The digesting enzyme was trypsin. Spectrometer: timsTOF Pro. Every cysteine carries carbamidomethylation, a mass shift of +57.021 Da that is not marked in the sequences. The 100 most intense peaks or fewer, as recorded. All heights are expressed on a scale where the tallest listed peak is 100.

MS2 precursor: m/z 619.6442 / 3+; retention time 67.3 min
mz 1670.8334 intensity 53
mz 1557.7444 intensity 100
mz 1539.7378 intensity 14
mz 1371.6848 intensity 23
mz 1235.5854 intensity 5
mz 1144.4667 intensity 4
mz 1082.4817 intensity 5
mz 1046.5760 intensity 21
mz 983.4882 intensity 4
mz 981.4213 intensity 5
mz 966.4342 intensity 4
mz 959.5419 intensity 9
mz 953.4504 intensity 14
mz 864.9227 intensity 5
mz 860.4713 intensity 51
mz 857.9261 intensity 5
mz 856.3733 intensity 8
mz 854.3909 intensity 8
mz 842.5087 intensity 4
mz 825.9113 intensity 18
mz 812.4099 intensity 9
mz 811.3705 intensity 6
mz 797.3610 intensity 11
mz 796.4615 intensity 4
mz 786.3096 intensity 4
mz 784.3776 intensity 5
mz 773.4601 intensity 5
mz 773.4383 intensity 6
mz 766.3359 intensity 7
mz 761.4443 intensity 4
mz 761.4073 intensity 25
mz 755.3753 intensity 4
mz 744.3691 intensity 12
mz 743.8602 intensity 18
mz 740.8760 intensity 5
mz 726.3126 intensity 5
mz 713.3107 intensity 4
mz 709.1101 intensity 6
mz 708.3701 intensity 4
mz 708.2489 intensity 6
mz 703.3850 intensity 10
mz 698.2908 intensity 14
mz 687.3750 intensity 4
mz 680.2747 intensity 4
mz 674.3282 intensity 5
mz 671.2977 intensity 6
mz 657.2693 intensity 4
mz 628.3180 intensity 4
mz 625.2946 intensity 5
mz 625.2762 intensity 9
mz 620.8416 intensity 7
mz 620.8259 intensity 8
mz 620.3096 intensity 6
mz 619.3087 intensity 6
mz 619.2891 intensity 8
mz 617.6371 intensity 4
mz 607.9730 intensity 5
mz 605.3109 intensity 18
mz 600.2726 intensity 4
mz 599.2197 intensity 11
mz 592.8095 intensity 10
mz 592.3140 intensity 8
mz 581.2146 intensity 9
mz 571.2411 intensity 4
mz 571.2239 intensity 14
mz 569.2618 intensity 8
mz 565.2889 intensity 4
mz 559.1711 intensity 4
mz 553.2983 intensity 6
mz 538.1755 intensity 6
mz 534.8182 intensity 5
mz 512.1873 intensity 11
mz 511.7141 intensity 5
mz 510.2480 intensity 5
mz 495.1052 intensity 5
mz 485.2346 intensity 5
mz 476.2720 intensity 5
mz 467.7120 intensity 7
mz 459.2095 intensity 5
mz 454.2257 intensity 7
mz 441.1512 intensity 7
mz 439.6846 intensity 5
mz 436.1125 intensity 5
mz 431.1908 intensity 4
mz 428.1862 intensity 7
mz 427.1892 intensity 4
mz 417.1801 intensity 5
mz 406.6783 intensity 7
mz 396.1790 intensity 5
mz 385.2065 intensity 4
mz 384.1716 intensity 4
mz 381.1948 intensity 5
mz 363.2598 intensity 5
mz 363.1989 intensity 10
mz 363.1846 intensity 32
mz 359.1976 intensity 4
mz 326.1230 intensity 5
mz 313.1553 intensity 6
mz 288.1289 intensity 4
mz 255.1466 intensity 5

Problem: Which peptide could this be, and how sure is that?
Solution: WLADMGHSVVGVEISEK
Certainty: very high
Next best: nothing close

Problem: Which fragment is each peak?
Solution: y3 (363.1846); y4 (476.2720); y5 (605.3109); y7 (761.4073); y8 (860.4713); y9 (959.5419); y10 (1046.5760); y11²⁺ (592.3140); y13 (1371.6848); y14²⁺ (743.8602); y15 (1557.7444); y16 (1670.8334); b7 (811.3705); y15-H2O (1539.7378); int. VGVE (385.2065); int. LADM (431.1908); int. DMGH (441.1512); int. EISE (459.2095)

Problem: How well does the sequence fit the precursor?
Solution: The error is -1.6 ppm, given a calculated m/z of 619.6452.